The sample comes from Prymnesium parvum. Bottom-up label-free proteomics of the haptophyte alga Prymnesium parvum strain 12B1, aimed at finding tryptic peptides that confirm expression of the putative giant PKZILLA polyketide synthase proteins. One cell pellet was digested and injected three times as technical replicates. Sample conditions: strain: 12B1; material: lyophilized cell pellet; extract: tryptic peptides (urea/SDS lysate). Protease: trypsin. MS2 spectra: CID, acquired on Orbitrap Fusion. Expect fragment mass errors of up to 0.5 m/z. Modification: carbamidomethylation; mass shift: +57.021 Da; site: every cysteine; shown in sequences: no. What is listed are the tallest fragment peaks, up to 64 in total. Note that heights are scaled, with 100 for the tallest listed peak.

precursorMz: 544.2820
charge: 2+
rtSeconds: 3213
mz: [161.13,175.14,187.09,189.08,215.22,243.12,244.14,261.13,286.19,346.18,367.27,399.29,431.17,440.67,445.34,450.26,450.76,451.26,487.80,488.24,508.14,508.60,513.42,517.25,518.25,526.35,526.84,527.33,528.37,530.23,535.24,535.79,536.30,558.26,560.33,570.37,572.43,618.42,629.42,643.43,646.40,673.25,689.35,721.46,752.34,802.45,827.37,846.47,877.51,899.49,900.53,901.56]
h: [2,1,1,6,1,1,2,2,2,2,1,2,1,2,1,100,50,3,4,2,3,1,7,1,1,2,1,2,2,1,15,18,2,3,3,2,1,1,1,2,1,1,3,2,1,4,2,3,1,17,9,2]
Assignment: TSPELDALGGK
Estimated probability: 99%
PTMs: none | Chemical formula: C46H78N12O18 | Monoisotopic mass: 1086.5557 Da | Matched intensity: 53% | Bonds covered: 4 of 10 | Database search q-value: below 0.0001 | Source protein: Protochlorophyllide reductase (AB1Y20_007409, A0AB34IXR2) | Organism: Prymnesium parvum | Precursor neutral mass: 1086.549 Da | Order not fixed by the main ion series: T1-S2, E4-L5, D6-L8, G9-K11
Assignments: {"261.13": "y3", "560.33": "y6", "802.45": "y8", "899.49": "y9", "450.26": "y9++", "189.08": "b2", "528.37": "b5", "244.14": "y3-NH3", "535.24": "precursor-H2O++", "900.53": "y9 isotope"}